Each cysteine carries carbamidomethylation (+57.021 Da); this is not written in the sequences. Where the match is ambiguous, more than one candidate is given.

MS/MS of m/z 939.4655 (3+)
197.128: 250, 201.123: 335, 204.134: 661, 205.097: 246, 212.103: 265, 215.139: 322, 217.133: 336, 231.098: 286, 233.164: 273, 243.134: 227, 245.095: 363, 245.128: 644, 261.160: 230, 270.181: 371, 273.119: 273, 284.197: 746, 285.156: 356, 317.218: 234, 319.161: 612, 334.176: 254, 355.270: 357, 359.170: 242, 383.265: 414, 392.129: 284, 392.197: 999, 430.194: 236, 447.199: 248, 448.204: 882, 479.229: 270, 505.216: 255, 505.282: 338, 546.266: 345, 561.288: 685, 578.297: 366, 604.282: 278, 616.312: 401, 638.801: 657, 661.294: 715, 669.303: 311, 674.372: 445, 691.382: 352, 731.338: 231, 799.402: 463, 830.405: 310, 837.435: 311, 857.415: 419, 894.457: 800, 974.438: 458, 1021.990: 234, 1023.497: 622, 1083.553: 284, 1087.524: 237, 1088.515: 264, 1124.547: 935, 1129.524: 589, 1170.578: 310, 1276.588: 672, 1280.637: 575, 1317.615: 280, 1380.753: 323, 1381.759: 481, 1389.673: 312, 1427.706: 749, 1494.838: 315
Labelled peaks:
y2 +GK: 204.13
y3 +D: 319.16
y4 +E: 448.20
y5 +I: 561.29
y6 +L: 674.37
y7 +Y: 837.44
y8 +G: 894.46
y9 +E: 1023.50
y10 +T: 1124.55
y12 +GV: 1280.64
y13 +F: 1427.71
b2 +FG: 205.10
b5 +GGQ: 447.20
b6 +V: 546.27
b7 +D: 661.29
b9 +PV: 857.42
b12 +TGN: 1129.52
b13 +F: 1276.59
b14 +I: 1389.67
y4-H2O: 430.19
internal PV: 197.13
internal VT: 201.12
internal IE-CO: 215.14
internal TE: 231.10
internal FI-CO: 233.16
internal IE: 243.13
internal FI: 261.16
internal TGN: 273.12
internal GQV: 285.16
internal GYL: 334.18
internal PVTGNF: 616.31
Top hit: FGGGQVDPVTGNFIFGVTEGYLIEDGK
Estimated confidence: very high, 99%
Error: +1.5 ppm | Matched intensity: 54% | Backbone bonds with an ion: 18 of 26 | Protein match: TldD protein (tldD, B5Y9Y2) | Taxon: Coprothermobacter proteolyticus

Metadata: Sample conditions: organism: SEM1b microbial consortium (Ruminiclostridium thermocellum, Coprothermobacter proteolyticus, Methanothermobacter thermautotrophicus and others); material: cells from culture; medium: spruce cellulose medium; time: 23 h. Proteins were proteolysed with trypsin. Instrument = Q Exactive; fragmentation = HCD.